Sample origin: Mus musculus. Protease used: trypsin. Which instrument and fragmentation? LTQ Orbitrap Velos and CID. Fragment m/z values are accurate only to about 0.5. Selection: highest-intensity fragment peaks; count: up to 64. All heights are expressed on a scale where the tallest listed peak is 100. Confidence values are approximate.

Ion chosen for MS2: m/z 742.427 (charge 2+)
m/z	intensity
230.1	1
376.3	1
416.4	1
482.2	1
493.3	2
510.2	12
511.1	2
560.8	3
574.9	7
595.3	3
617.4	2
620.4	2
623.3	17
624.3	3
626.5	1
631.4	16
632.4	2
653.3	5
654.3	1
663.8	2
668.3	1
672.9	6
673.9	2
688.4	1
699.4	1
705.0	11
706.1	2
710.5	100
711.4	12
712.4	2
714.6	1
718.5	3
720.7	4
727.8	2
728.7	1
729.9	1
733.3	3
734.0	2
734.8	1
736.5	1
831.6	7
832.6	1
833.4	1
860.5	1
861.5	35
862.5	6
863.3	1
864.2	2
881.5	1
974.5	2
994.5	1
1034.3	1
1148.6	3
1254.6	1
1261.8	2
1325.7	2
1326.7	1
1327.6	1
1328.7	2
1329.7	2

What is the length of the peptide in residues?
It contains 9 residues.

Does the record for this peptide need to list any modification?
Yes. To be listed: a TMT 6/10/11-plex tag on the N-terminus, a TMT 6/10/11-plex tag on K2 and oxidation on M8.

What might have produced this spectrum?
  (tmt)-MK(tmt)LPGYLM(ox)G, 0.99

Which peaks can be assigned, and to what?
653.3 -> y6, 718.5 -> b2, 831.6 -> b3, 1148.6 -> b6, 574.9 -> b6^2+, 631.4 -> b7^2+, 705.0 -> b8^2+, 733.3 -> precursor-H2O^2+, 654.3 -> y6 isotope, 832.6 -> b3 isotope

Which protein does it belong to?
Oligosaccharyltransferase complex subunit OSTC (Ostc, Q78XF5), residues 141 to 149.

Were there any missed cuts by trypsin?
1 altogether: after K2.